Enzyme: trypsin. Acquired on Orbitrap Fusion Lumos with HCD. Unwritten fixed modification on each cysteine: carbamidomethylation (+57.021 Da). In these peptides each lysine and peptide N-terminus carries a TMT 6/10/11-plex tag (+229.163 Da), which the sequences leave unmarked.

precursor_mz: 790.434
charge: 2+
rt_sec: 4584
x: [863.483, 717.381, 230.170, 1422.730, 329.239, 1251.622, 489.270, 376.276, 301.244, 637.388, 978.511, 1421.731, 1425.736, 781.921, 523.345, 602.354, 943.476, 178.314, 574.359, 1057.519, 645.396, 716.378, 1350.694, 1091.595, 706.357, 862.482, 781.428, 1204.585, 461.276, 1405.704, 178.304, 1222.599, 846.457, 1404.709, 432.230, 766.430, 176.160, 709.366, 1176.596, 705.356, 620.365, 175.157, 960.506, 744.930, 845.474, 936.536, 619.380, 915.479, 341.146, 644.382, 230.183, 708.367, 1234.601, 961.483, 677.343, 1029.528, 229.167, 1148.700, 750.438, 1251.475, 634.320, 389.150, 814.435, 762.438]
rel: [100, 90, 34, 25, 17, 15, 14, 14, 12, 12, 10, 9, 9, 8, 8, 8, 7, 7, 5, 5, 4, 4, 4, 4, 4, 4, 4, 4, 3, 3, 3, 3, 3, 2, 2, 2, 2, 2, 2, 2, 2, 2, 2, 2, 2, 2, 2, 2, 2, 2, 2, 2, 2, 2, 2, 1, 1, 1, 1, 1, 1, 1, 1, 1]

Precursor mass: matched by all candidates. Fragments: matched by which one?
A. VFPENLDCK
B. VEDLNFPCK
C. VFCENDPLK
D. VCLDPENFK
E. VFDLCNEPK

D

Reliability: 0.99
Fragment ions: cleaved tag = 230.17, a1 = 301.24, b1 = 329.24, int(PEN) = 341.15, y1 = 376.28, int(CLD) = 389.15, a2 = 461.28, b2 = 489.27, y2 = 523.35, a3 = 574.36, b3 = 602.35, y3-H2O = 619.38, y3-NH3 = 620.37, y3 = 637.39, b4 = 717.38, y4 = 766.43, p-H2O²⁺ = 781.43, p-NH3²⁺ = 781.92, b5 = 814.44, y5-H2O = 845.47, y5-NH3 = 846.46, y5 = 863.48, a6 = 915.48, b6 = 943.48, y6-H2O = 960.51, y6-NH3 = 961.48, y6 = 978.51, a7 = 1029.53, b7 = 1057.52, y7 = 1091.60, a8 = 1176.60, b8 = 1204.59, y8-NH3 = 1234.60, y8 = 1251.62